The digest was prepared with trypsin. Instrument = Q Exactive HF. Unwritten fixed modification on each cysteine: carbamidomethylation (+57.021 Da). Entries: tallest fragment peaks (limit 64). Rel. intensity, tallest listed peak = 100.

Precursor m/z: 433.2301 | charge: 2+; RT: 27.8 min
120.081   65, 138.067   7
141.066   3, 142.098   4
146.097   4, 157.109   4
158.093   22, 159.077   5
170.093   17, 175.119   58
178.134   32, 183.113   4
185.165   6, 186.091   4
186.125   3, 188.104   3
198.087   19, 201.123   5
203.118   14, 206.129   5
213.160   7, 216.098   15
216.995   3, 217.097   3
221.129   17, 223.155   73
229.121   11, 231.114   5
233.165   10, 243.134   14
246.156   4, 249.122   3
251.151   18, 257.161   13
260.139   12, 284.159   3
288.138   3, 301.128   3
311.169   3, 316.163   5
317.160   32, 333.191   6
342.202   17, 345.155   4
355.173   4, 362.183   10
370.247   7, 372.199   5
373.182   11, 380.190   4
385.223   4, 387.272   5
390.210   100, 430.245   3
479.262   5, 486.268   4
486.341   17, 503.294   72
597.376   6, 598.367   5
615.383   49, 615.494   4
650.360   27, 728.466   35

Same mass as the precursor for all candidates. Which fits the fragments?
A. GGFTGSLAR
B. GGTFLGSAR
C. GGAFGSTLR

B, namely GGTFLGSAR. Matched b and y ion counts: 3 for A, 7 for B and 1 for C.

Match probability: 0.99
Peaks accounted for:
y4+	390.210
y5+	503.294
immonium F	120.081
y1+	175.119
y6+	650.360
y1-NH3+	158.093
b3-H2O+	198.087
internal-TF-CO	221.129
b3+	216.098
y4-NH3+	373.182
y3+	333.191
internal-TF-H2O	231.114
y3-NH3+	316.163
internal-GT	159.077
y4-H2O+	372.199
y2+	246.156
y5-NH3+	486.268
y1-H2O+	157.109
b4-H2O+	345.155
a3+	188.104
internal-GT-H2O	141.066
internal-TF	249.122
Probably co-isolated: HIEVIVR [z=2] - b2+ 251.151, b3+ 380.190, y3+ 387.272, b4+ 479.262, y4+ 486.341, y5+ 615.383, y6+ 728.466